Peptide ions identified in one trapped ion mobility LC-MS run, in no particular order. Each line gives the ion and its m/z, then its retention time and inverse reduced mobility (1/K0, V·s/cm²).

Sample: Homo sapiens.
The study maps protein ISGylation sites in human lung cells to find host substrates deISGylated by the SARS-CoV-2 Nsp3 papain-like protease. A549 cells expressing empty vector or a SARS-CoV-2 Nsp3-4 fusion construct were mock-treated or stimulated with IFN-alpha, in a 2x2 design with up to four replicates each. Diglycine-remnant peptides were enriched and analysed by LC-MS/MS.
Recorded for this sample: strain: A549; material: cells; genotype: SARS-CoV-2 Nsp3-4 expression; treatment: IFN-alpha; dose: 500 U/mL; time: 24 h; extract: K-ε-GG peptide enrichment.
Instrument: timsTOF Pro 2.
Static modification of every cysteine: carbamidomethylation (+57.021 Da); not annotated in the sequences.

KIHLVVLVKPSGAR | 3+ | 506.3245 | 27.7 min | 0.807
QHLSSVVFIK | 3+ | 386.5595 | 31.1 min | 0.752
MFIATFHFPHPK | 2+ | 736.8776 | 37.9 min | 1.002
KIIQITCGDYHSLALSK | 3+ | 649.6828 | 32.4 min | 0.865
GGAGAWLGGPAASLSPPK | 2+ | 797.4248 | 38.4 min | 1.003
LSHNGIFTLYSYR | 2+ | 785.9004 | 37.6 min | 0.989
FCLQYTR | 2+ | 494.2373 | 30.4 min | 0.820
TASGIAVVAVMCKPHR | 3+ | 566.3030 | 30.8 min | 0.822
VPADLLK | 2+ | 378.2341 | 28.4 min | 0.712
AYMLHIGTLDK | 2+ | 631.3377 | 34.0 min | 0.896
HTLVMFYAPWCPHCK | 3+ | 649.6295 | 39.4 min | 0.890
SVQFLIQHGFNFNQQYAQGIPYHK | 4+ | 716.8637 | 42.0 min | 0.879
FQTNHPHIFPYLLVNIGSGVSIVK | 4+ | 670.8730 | 47.0 min | 0.908
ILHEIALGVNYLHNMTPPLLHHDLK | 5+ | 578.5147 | 43.5 min | 0.850
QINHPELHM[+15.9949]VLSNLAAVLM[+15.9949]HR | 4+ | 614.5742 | 45.6 min | 0.850
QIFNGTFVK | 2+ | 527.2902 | 33.7 min | 0.825
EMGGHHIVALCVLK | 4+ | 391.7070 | 31.4 min | 0.758
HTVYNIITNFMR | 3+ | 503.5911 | 43.4 min | 0.786
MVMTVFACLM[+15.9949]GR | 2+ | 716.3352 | 44.0 min | 0.938
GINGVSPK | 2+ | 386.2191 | 18.4 min | 0.718
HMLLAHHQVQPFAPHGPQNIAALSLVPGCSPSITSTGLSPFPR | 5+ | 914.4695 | 42.7 min | 0.967
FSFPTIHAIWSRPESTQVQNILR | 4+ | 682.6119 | 45.0 min | 0.874
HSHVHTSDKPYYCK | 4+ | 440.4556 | 14.0 min | 0.756
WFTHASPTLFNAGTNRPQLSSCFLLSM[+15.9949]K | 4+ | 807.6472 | 42.5 min | 0.871
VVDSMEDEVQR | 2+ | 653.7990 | 24.2 min | 0.882
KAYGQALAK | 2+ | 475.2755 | 16.6 min | 0.781
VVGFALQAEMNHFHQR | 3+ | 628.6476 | 35.2 min | 0.852
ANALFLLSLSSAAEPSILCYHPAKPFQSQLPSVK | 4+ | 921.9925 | 50.2 min | 1.013
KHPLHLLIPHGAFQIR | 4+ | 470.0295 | 33.1 min | 0.816
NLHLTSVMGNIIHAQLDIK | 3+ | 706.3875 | 44.2 min | 0.952